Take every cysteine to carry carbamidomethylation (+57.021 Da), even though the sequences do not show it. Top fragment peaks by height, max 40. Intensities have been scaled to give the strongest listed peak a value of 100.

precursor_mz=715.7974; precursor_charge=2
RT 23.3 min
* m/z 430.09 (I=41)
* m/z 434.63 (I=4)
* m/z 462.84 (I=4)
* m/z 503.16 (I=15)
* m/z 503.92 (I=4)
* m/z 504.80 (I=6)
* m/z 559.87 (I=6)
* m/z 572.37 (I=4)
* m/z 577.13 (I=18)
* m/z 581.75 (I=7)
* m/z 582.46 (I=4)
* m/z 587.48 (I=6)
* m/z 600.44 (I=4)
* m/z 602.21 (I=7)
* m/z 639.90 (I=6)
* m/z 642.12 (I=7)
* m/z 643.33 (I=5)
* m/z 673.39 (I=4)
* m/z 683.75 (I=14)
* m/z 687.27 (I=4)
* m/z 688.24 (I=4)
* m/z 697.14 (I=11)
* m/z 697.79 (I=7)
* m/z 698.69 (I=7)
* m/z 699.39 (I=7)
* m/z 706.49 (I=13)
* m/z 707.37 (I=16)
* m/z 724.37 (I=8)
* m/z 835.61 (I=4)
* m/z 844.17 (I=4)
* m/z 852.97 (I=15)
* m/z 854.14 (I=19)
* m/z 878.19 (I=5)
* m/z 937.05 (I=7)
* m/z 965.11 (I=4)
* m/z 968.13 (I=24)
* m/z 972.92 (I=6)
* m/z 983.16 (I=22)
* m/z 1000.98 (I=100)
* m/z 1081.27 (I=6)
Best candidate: SDM[+15.9949]IDEFM[+15.9949]PKGE (prob. 0.99)
Modified residues: oxidation on M3 and oxidation on M8 | Elemental formula: C59H91N13O24S2 | Monoisotopic mass: 1429.5741 Da | Precursor error: +4.3 ppm | Intensity explained: 57% | Protein match: V-type ATP synthase beta chain (atpB, A0A2T5IRH0) | Precursor neutral mass: 1429.580 Da
Identified fragments:
y4 430.09
y5 577.13
y7 852.97
y8 968.13
y9 1081.27
b4 462.84
b7 854.14
b8 1000.98
b8-18 983.16
prec-18^2+ 706.49

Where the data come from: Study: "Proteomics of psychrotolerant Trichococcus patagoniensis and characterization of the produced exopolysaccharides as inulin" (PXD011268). The sample comes from Trichococcus patagoniensis. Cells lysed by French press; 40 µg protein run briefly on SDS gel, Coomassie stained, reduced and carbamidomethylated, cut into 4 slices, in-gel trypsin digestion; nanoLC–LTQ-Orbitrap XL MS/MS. Experimental condition: strain: DSM 18806T; material: cells; treatment: growth at 0 °C; extract: French press lysate, in-gel tryptic digest; fraction: gel slice b. Protease: trypsin. Dissociation method: CID. The fragment scans are low resolution (about ±0.5 m/z).